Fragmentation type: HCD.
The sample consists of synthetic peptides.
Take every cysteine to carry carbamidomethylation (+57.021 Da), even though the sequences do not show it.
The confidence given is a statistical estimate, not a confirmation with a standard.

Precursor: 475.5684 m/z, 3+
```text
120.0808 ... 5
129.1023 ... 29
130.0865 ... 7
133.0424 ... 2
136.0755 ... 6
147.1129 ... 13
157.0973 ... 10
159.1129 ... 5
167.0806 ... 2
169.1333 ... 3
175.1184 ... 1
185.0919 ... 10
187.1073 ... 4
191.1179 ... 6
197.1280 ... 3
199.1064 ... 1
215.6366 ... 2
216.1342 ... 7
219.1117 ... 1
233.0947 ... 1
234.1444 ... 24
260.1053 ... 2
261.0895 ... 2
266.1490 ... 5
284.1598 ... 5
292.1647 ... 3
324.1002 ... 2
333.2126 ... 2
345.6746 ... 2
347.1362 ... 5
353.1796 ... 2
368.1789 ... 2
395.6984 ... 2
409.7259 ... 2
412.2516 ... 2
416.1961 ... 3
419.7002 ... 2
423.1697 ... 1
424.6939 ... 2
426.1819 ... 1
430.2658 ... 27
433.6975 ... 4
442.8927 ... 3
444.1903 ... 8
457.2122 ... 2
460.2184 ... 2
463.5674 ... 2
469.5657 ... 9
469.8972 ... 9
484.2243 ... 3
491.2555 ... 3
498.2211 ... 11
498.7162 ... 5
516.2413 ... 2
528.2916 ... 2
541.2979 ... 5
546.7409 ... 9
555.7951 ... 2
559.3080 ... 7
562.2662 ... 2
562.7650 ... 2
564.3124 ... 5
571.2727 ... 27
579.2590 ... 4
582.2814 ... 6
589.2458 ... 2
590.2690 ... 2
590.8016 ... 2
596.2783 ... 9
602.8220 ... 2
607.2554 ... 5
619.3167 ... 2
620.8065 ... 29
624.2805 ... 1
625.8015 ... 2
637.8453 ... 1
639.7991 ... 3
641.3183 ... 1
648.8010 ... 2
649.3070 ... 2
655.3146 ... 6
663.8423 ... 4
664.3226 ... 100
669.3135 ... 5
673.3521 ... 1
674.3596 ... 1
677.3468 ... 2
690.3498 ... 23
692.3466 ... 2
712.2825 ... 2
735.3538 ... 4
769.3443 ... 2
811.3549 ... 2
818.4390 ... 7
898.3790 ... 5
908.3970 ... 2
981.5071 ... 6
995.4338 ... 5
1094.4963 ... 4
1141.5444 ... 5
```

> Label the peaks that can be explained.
{"129.1023": "y(1)-H2O", "130.0865": "y(1)-NH3", "133.0424": "imm. C(cam)", "136.0755": "imm. Y", "147.1129": "y(1)", "157.0973": "a(2)", "159.1129": "internal-SV-CO", "167.0806": "b(2)-H2O", "169.1333": "internal-PV-CO", "185.0919": "b(2)", "187.1073": "internal-SV", "197.1280": "internal-PV", "215.6366": "y(4) 2+", "216.1342": "y(2)-H2O", "233.0947": "internal-ME-CO", "234.1444": "y(2)", "260.1053": "internal-VC", "261.0895": "internal-ME", "266.1490": "b(3)-H2O", "284.1598": "b(3)", "292.1647": "internal-YK", "324.1002": "internal-CY", "333.2126": "y(3)", "345.6746": "y(6) 2+", "347.1362": "internal-SVC", "368.1789": "b(6) 2+", "409.7259": "y(7) 2+", "412.2516": "y(4)-H2O", "416.1961": "a(4)", "423.1697": "internal-VCY", "424.6939": "b(7)-H2O 2+", "426.1819": "b(4)-H2O", "430.2658": "y(4)", "433.6975": "b(7) 2+", "444.1903": "b(4)", "457.2122": "internal-MEPV", "469.5657": "p-H2O 3+", "469.8972": "p-NH3 3+", "491.2555": "y(8) 2+", "498.2211": "b(8) 2+", "541.2979": "y(5)-H2O", "546.7409": "b(9) 2+", "559.3080": "y(5)", "562.2662": "y(9)-H2O 2+", "562.7650": "y(9)-NH3 2+", "571.2727": "y(9) 2+", "579.2590": "a(5)", "589.2458": "b(5)-H2O", "596.2783": "b(10) 2+", "607.2554": "b(5)", "620.8065": "y(10) 2+", "639.7991": "b(11) 2+", "655.3146": "y(11)-H2O 2+", "664.3226": "y(11) 2+", "690.3498": "y(6)", "735.3538": "b(6)", "818.4390": "y(7)", "981.5071": "y(8)", "995.4338": "b(8)", "1141.5444": "y(9)"}

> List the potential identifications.
PSVCYKMEPVSK (0.99)

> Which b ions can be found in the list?
b2, b3, b4, b5, b6, b7, b8, b9, b10 and b11.

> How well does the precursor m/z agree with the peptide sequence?
Referenced to the computed m/z of 475.5686, the error is -0.4 ppm.